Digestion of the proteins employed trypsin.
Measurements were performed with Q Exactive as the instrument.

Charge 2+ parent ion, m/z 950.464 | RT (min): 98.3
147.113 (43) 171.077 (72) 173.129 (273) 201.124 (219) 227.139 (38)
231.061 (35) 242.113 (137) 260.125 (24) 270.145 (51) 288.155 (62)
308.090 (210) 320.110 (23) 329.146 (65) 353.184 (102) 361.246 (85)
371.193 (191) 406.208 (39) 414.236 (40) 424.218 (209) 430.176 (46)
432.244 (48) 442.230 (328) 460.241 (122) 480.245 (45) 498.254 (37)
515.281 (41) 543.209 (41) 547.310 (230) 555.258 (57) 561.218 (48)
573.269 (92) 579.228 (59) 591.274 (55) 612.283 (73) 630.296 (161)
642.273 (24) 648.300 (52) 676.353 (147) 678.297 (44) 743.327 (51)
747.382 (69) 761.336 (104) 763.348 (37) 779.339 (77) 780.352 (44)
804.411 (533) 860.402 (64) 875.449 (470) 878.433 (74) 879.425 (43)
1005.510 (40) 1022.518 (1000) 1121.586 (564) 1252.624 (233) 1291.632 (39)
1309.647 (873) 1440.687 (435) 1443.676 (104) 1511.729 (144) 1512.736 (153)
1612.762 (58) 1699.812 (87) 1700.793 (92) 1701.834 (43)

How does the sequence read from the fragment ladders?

The precursor's neutral mass is 1898.913 Da, given m/z 950.464 and charge 2+.

y ladder, starting at 19.018 for water plus a proton, read from the C-terminus:
y1 147.113: +128.095 = K
y3 361.246: +214.133 = a gap (could be L/I + T, in either order)
y(n) 547.310: +186.064 = a gap (could be W, or A + D, or E + G, in either order)
y(n) 676.353: +129.043 = E
y(n) 747.382: +71.029 = A
y(n) 804.411: +57.029 = G
y(n) 875.449: +71.038 = A
y(n) 1022.518: +147.069 = F
y(n) 1121.586: +99.068 = V
y(n) 1252.624: +131.038 = M
y(n) 1309.647: +57.023 = G
y(n) 1440.687: +131.040 = M
y(n) 1511.729: +71.042 = A
y(n) 1612.762: +101.033 = T
y(n) 1699.812: +87.050 = S
Beyond the last y ion, up to the whole peptide (MH+): 200.11 = a gap (could be L/I + S, or T + V, in either order)

The b ladder begins at 1.007 (a proton) and is read from the N-terminus:
b2 201.124: +200.117 = a gap (could be L/I + S, or T + V, in either order)
b3 288.155: +87.031 = S
b5 460.241: +172.086 = a gap (could be A + T, in either order)
b7 648.300: +188.059 = a gap (could be G + M, in either order)
b8 779.339: +131.039 = M

Result: <200.117>STAMGMVFAGAE<186.064><214.133>K, incomplete where a mass is shown.

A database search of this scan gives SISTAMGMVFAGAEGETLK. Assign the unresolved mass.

The gap of 200.117 is SI, calculated 200.116.
The gap of 186.064 is GE, calculated 186.064.
The gap of 214.133 is TL, calculated 214.132.
Whole peptide: calculated 1898.912 Da, measured 1898.913.

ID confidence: very high
Assigned peaks:
y(1): 147.113
y(3): 361.246
y(5): 547.310
y(6): 676.353
y(7): 747.382
y(8): 804.411
y(9): 875.449
y(10): 1022.518
y(11): 1121.586
y(12): 1252.624
y(13): 1309.647
y(14): 1440.687
y(15): 1511.729
y(16): 1612.762
y(17): 1699.812
b(2): 201.124
b(3): 288.155
b(5): 460.241
b(7): 648.300
b(8): 779.339
y(13)-H2O: 1291.632
b(3)-H2O: 270.145
b(4)-H2O: 371.193
b(5)-H2O: 442.230
b(6)-H2O: 573.269
b(7)-H2O: 630.296
b(8)-H2O: 761.336
b(9)-H2O: 860.402
a(2): 173.129
a(5): 432.244
int STA-H2O: 242.113
int STA: 260.125
int MGM: 320.110
int AGAE: 329.146
y(15)+i: 1512.736